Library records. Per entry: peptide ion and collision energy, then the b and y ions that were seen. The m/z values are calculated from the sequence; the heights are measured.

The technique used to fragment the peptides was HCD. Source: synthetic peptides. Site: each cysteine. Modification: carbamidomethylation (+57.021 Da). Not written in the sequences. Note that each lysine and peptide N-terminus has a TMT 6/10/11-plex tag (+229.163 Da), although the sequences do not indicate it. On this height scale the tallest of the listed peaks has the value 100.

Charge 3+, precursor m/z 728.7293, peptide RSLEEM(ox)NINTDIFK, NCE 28
moz=237.155 ab=2 annotation=b2(2+)
moz=262.176 ab=1 annotation=y2(2+)
moz=293.697 ab=2 annotation=b3(2+)
moz=318.718 ab=2 annotation=y3(2+)
moz=358.219 ab=10 annotation=b4(2+)
moz=376.276 ab=42 annotation=y1
moz=386.271 ab=2 annotation=b1
moz=422.740 ab=19 annotation=b5(2+)
moz=496.258 ab=9 annotation=b6(2+)
moz=523.344 ab=100 annotation=y2
moz=553.279 ab=51 annotation=b7(2+)
moz=597.340 ab=2 annotation=y8(2+)
moz=609.821 ab=57 annotation=b8(2+)
moz=636.428 ab=56 annotation=y3
moz=666.843 ab=53 annotation=b9(2+)
moz=715.430 ab=4 annotation=b4
moz=717.366 ab=39 annotation=b10(2+)
moz=735.379 ab=2 annotation=y10(2+)
moz=751.455 ab=45 annotation=y4
moz=774.880 ab=75 annotation=b11(2+)
moz=831.422 ab=20 annotation=b12(2+)
moz=844.473 ab=4 annotation=b5
moz=852.503 ab=30 annotation=y5
moz=904.956 ab=5 annotation=b13(2+)
moz=966.546 ab=38 annotation=y6
moz=991.508 ab=2 annotation=b6
moz=1079.630 ab=3 annotation=y7
moz=1105.551 ab=4 annotation=b7
moz=1193.673 ab=1 annotation=y8
moz=1218.635 ab=3 annotation=b8
moz=1332.678 ab=1 annotation=b9

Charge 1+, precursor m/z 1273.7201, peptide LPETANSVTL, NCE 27
moz=343.254 ab=81 annotation=b1
moz=440.307 ab=4 annotation=b2
moz=569.350 ab=35 annotation=b3
moz=604.330 ab=1 annotation=y6
moz=670.397 ab=32 annotation=b4
moz=705.378 ab=2 annotation=y7
moz=741.434 ab=41 annotation=b5
moz=855.477 ab=39 annotation=b6
moz=931.473 ab=100 annotation=y9
moz=942.509 ab=53 annotation=b7
moz=1041.578 ab=100 annotation=b8
moz=1142.625 ab=55 annotation=b9

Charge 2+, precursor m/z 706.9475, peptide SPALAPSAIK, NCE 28
moz=317.202 ab=86 annotation=b1
moz=376.276 ab=31 annotation=y1
moz=408.263 ab=2 annotation=y6(2+)
moz=485.292 ab=16 annotation=b3
moz=489.360 ab=10 annotation=y2
moz=548.850 ab=12 annotation=y9(2+)
moz=560.397 ab=6 annotation=y3
moz=598.376 ab=36 annotation=b4
moz=647.429 ab=4 annotation=y4
moz=669.413 ab=67 annotation=b5
moz=744.482 ab=100 annotation=y5
moz=815.519 ab=30 annotation=y6
moz=853.498 ab=2 annotation=b7
moz=924.535 ab=6 annotation=b8
moz=928.603 ab=6 annotation=y7
moz=999.640 ab=4 annotation=y8
moz=1037.619 ab=6 annotation=b9
moz=1096.693 ab=35 annotation=y9

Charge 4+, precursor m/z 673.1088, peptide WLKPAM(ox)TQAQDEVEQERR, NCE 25
moz=166.114 ab=100 annotation=y2(2+)
moz=175.119 ab=14 annotation=y1
moz=294.664 ab=29 annotation=y4(2+)
moz=408.720 ab=29 annotation=y6(2+)
moz=443.799 ab=57 annotation=b3(2+)
moz=473.241 ab=57 annotation=y7(2+)
moz=839.105 ab=29 annotation=b17(3+)
moz=872.976 ab=43 annotation=b11(2+)
moz=902.418 ab=29 annotation=y15(2+)
moz=937.498 ab=14 annotation=b12(2+)
moz=1180.104 ab=43 annotation=b16(2+)

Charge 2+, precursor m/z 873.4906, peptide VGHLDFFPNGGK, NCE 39
moz=329.239 ab=31 annotation=b1
moz=376.276 ab=16 annotation=y1
moz=386.260 ab=30 annotation=b2
moz=433.297 ab=11 annotation=y2
moz=490.319 ab=22 annotation=y3
moz=523.319 ab=46 annotation=b3
moz=604.362 ab=9 annotation=y4
moz=636.403 ab=15 annotation=b4
moz=701.414 ab=100 annotation=y5
moz=751.430 ab=63 annotation=b5
moz=848.483 ab=20 annotation=y6
moz=898.498 ab=21 annotation=b6
moz=995.551 ab=17 annotation=y7
moz=1045.567 ab=15 annotation=b7
moz=1110.578 ab=11 annotation=y8
moz=1223.662 ab=5 annotation=y9
moz=1256.662 ab=2 annotation=b9
moz=1360.721 ab=1 annotation=y10
moz=1417.743 ab=3 annotation=y11

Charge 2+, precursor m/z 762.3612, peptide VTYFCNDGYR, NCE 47
moz=175.119 ab=82 annotation=y1
moz=329.239 ab=53 annotation=b1
moz=338.182 ab=5 annotation=y2
moz=395.204 ab=100 annotation=y3
moz=430.286 ab=51 annotation=b2
moz=510.231 ab=3 annotation=y4
moz=593.350 ab=31 annotation=b3
moz=624.274 ab=2 annotation=y5
moz=740.418 ab=8 annotation=b4
moz=784.304 ab=2 annotation=y6
moz=900.449 ab=1 annotation=b5
moz=1094.436 ab=1 annotation=y8